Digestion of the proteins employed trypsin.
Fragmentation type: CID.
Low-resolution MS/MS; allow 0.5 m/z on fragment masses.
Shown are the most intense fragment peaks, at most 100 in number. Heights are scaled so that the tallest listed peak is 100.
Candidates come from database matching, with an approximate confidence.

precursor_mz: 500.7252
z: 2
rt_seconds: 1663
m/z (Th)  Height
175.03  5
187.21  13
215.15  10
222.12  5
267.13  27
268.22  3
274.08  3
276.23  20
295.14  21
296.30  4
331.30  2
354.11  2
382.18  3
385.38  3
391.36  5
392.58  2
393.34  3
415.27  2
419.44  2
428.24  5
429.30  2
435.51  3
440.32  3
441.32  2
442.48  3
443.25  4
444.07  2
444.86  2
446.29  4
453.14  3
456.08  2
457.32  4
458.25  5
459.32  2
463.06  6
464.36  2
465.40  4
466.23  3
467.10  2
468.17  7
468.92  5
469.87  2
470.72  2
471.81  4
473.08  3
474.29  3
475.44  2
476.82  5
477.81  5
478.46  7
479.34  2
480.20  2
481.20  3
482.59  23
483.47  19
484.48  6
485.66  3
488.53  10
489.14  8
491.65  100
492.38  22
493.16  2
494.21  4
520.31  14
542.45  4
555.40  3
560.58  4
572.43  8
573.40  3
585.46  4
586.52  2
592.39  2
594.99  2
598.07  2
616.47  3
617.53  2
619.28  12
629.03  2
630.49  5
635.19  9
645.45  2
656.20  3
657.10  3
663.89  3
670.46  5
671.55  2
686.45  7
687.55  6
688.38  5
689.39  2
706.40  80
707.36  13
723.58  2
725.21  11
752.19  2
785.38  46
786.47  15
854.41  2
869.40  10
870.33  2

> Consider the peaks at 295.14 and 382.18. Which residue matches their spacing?
Subtraction gives 87.04, which matches the residue mass of serine (S) (87.03).

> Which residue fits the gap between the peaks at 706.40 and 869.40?
Gap of 163.00 observed, consistent with residue mass 163.06 for tyrosine (Y).

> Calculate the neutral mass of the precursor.
Take the m/z, subtract 1.00728, multiply what remains by 2, and you get 999.436 Da.

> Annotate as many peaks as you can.
267.13 is a2, 276.23 is y2, 295.14 is b2, 382.18 is b3, 481.20 is b4, 491.65 is prec-H2O 2+, 520.31 is y4, 619.28 is y5, 706.40 is y6, 707.36 is y6 iso1, 725.21 is b6, 869.40 is y7, 870.33 is y7 iso1

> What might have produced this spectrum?
- MYSVEDTR [99%]

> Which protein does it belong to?
Dynein beta chain, ciliary (CGI_10005381, K1PAG1), residues 33 to 40; it is shared, with other genes numbering 1.